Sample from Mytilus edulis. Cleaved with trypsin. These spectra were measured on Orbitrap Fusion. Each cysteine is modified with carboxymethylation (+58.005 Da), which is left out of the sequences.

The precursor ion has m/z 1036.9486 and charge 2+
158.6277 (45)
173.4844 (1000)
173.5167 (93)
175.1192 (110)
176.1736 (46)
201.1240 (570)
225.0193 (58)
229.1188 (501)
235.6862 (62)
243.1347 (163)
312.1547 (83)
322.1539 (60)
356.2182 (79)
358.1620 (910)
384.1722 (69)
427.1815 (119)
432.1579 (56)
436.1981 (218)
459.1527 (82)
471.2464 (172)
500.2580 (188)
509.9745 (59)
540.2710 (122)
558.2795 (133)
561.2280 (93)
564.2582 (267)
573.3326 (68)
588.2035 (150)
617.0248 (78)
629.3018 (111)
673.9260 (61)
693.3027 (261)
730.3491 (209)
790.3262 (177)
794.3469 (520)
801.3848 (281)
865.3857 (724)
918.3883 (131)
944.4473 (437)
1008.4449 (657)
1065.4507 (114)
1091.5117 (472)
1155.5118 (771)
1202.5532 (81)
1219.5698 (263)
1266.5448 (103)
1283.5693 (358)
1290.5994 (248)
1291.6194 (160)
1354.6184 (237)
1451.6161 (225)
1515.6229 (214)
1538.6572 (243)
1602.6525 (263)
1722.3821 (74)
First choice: DLELSCAQFE[Methyl]ATEQNM[Oxidation]R
Match probability: 0.90
Alternatives: -
Calculated monoisotopic mass: 2071.8827 Da
Bond coverage: 15 of 16
Protein: Paramyosin (MEDL_24660, A0A8S3RM96)
Protein positions: 103-119
Assignments: 358.1620 [b3], 1155.5118 [y9], 865.3857 [y7], 1008.4449 [y8], 201.1240 [a2], 794.3469 [y6], 229.1188 [b2], 1091.5117 [y9-CH4SO], 944.4473 [y8-CH4SO], 1283.5693 [y10], 801.3848 [y7-CH4SO], 564.2582 [y4], 1219.5698 [y10-CH4SO], 1602.6525 [y13], 693.3027 [y5], 1538.6572 [y13-CH4SO], 1354.6184 [y11], 1451.6161 [y12-CH4SO], 436.1981 [y3], 1515.6229 [y12], 730.3491 [y6-CH4SO], 500.2580 [y4-CH4SO], 790.3262 [b7], 471.2464 [b4], 243.1347 [int. LE], 558.2795 [b5], 918.3883 [b8], 540.2710 [b5-H2O], 1065.4507 [b9], 629.3018 [y5-CH4SO], 175.1192 [y1], 1266.5448 [y10-NH3], 356.2182 [int. LEL], 322.1539 [y2]